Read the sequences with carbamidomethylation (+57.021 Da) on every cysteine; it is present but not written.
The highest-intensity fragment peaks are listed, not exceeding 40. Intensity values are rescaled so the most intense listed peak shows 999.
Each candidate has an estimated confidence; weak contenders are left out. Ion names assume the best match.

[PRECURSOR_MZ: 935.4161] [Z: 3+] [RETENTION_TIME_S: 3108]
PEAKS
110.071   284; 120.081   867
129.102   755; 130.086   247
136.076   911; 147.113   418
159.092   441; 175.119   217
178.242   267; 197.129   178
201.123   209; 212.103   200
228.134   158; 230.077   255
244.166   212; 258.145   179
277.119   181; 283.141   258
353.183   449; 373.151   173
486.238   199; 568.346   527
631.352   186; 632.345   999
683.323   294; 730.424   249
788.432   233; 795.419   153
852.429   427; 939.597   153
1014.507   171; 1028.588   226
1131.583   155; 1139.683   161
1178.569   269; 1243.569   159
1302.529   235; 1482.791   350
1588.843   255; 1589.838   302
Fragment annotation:
| m/z | ion |
|---|---|
| 147.113 | y1 +K |
| 632.345 | y5 |
| 852.429 | y7 +GY |
| 230.077 | b2 +ND |
| 1302.529 | b11 |
| 129.102 | y1-18 |
| 130.086 | y1-17 |
| 568.346 | y5-64 |
| 788.432 | y7-64 |
| 1178.569 | y10-64 |
| 373.151 | int(EGW) |
| 486.238 | int(PM(+15.99)QI) |
| 120.081 | imm F |
| 136.076 | imm Y |
| 159.092 | imm W |
Top hit: NDDKEGWDNIDIFGWM(+15.99)GYPM(+15.99)QIK (confidence 0.90)
Formula: C125H178N30O40S2 | Bond coverage: 5 of 22 | Residues whose order the peaks leave open: N1-D2, D3-D11, I12-M16, G17-Y18, P19-I22

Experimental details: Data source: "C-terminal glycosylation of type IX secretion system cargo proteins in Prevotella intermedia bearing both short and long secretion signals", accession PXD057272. This sample is of Prevotella intermedia ATCC 25611 = DSM 20706 origin. The sample: strain: ATCC 25611; medium: brain-heart infusion and tryptic soy broth with hemin, vitamin K and cysteine; time: 24 h growth. Protease used: trypsin. The mass spectrometer was Orbitrap Fusion Lumos.